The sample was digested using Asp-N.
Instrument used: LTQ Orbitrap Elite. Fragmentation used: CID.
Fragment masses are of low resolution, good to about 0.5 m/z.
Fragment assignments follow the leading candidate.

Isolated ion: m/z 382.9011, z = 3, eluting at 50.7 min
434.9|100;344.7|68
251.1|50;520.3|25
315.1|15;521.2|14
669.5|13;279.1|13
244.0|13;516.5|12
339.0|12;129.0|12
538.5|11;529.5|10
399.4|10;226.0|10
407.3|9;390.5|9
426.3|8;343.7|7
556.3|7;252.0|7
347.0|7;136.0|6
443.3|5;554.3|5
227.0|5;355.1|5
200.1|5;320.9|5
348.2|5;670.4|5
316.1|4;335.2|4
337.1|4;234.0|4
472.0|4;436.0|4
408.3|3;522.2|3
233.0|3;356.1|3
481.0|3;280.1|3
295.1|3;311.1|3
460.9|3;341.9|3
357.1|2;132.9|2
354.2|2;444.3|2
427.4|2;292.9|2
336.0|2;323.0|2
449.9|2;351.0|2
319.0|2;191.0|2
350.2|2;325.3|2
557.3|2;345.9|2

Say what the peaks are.
315.1 [y3], 443.3 [y4], 556.3 [y5], 669.5 [y6], 335.2 [y6²⁺], 399.4 [y7²⁺], 434.9 [y8²⁺], 516.5 [y9²⁺], 344.7 [y9³⁺], 279.1 [b2], 350.2 [b3], 529.5 [b9²⁺], 200.1 [y2-H2O], 520.3 [b9-H2O²⁺], 251.1 [a2], 136.0 [immonium Y], 557.3 [y5 iso1], 670.4 [y6 iso1]

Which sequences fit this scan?
DYAKLLKPKA
Match probability: 99%

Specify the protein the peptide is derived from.
Phospho-2-dehydro-3-deoxyheptonate aldolase, tyrosine-inhibited (aro4, Q9UT09), residues 83 to 92.

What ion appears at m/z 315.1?
The ion observed at m/z 315.1 is y3. It represents the last 3 residues (PKA), charge 1+.

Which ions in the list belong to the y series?
y3, y4, y5, y6, y7, y8 and y9.